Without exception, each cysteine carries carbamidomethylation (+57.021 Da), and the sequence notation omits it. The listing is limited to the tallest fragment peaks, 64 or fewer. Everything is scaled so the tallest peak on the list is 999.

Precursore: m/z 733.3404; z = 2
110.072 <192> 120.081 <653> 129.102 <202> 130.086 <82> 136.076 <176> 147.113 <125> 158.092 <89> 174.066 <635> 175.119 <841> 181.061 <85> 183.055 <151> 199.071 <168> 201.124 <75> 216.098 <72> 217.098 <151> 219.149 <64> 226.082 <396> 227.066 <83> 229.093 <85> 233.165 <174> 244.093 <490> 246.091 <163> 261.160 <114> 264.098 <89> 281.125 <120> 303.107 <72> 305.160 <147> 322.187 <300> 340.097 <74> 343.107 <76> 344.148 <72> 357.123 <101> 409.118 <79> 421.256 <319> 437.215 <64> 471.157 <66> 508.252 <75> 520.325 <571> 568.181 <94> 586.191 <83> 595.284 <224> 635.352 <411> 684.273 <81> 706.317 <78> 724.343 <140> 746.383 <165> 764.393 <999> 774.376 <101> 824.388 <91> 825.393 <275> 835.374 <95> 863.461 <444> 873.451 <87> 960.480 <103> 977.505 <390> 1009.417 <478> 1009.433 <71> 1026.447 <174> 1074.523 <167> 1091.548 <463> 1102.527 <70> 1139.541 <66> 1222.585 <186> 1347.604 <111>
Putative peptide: ENMNNVEDVVFR 99%
Mods: none; Elemental formula: C61H96N18O22S; Monoisotopic mass: 1464.6667 Da; Mass error: -0.3 ppm; Share of listed intensity explained: 61%; Backbone bonds with an ion: 10 of 11; Observed mass: 1464.666 Da
Interpreted peaks: y6 (764.393), y1 (175.119), imm. F (120.081), y4 (520.325), b2 (244.093), y9 (1091.548), y7 (863.461), y5 (635.352), b2-H2O (226.082), y8 (977.505), y3 (421.256), y2 (322.187), y10 (1222.585), y9-NH3 (1074.523), y6-H2O (746.383), NM internal (246.091), y2-NH3 (305.160), precursor-H2O 2+ (724.343), y8-NH3 (960.480), b3-H2O (357.123), y1-NH3 (158.092), NN internal (229.093), b5-NH3 (586.191), b2-NH3 (227.066), b6-H2O (684.273), a2 (216.098), VED internal (344.148)

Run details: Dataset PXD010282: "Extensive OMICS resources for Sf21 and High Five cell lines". The study's record names Spodoptera frugiperda and Trichoplusia ni. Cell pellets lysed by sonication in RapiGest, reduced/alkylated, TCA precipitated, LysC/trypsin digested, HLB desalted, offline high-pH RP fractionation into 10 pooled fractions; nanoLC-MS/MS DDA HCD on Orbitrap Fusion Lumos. The sample: strain: Sf21; material: cells; extract: tryptic peptides, high pH reversed-phase prefractionated; method: MaxQuant Andromeda peak list, HCD FTMS. The protein sample was treated with trypsin for digestion. These are deconvoluted peaks, so an ion of higher charge, the precursor included, can appear at its 1+ m/z.